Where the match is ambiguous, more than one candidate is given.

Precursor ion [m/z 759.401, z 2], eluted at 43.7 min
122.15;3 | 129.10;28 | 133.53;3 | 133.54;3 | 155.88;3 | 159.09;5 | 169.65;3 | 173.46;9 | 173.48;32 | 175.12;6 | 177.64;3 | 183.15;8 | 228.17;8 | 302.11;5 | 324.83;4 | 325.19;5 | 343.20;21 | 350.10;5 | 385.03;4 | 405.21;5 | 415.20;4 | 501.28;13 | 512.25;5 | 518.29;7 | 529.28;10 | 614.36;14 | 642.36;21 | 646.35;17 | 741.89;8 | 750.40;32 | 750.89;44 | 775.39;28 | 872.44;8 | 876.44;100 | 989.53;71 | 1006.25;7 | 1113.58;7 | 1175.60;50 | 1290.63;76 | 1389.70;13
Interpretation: KVDWLTEQLTER (confident)
Chemical formula: C67H108N18O22
Cleavages seen: 10 of 11
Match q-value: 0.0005
Precursor neutral mass: 1516.787 Da
Marked peaks:
mz,ion
159.09,imm(W)
175.12,y1
228.17,b2
302.11,int(DW)
325.19,b3-H2O
343.20,b3
405.21,y3
501.28,a4
512.25,b4-NH3
518.29,y4
529.28,b4
614.36,a5
642.36,b5
646.35,y5
750.40,precursor-H2O 2+
750.89,precursor-NH3 2+
775.39,y6
872.44,b7
876.44,y7
989.53,y8
1113.58,b9
1175.60,y9
1290.63,y10
1389.70,y11

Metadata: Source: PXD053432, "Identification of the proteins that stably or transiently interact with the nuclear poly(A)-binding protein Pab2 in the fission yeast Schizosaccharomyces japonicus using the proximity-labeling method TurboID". Species sampled: Schizosaccharomyces japonicus. Recorded for this sample: material: vegetative cells; genotype: parental strain (untagged); treatment: no bait (parental control); extract: streptavidin enrichment of biotinylated proteins. Proteolysis was carried out with trypsin. Setup: Orbitrap Fusion, HCD.